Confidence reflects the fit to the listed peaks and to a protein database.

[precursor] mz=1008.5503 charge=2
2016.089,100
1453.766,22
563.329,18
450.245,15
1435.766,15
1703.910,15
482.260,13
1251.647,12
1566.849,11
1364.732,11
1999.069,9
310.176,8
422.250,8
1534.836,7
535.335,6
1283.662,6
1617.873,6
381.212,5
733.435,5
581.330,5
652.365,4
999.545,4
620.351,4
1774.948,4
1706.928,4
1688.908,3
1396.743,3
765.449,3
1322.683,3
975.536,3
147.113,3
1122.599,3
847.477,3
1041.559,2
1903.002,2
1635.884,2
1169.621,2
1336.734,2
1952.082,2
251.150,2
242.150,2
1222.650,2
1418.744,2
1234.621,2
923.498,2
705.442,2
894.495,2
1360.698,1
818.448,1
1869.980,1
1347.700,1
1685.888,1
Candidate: LGAAHLGLNQFELAVTAYK
How sure: almost certain
Mods: none | Precursor error: +1.0 ppm | Matched intensity: 96% | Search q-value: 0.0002 | Stretches of unproven order: none
Fragment assignments:
m/z 147.11: y1
m/z 242.15: b3
m/z 251.15: int(HL)
m/z 310.18: y2
m/z 381.21: y3
m/z 422.25: a5
m/z 450.25: b5
m/z 482.26: y4
m/z 535.34: a6
m/z 563.33: b6
m/z 581.33: y5
m/z 620.35: b7
m/z 652.37: y6
m/z 705.44: a8
m/z 733.44: b8
m/z 765.45: y7
m/z 818.45: b16++
m/z 847.48: b9
m/z 894.50: y8
m/z 923.50: y17++
m/z 975.54: b10
m/z 999.55: precursor-H2O++
m/z 1041.56: y9
m/z 1122.60: b11
m/z 1169.62: y10
m/z 1234.62: b12-NH3
m/z 1251.65: b12
m/z 1283.66: y11
m/z 1336.73: a13
m/z 1347.70: b13-NH3
m/z 1364.73: b13
m/z 1396.74: y12
m/z 1418.74: b14-NH3
m/z 1435.77: b14
m/z 1453.77: y13
m/z 1534.84: b15
m/z 1566.85: y14
m/z 1617.87: b16-H2O
m/z 1635.88: b16
m/z 1685.89: y15-H2O
m/z 1688.91: b17-H2O
m/z 1703.91: y15
m/z 1706.93: b17
m/z 1774.95: y16
m/z 1869.98: b18
m/z 1903.00: y18
m/z 2016.09: precursor

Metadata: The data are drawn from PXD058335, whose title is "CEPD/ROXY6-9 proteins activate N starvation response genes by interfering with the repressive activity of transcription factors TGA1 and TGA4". The origin of the sample is Arabidopsis thaliana. The sample: strain: Col-0; material: root; treatment: biotin 150 µM, 1 h; extract: streptavidin pull-down of biotinylated proteins. The digest was prepared with trypsin. These spectra were measured on Q Exactive HF. Fragment peaks have been charge-reduced to 1+ wherever their charge could be determined.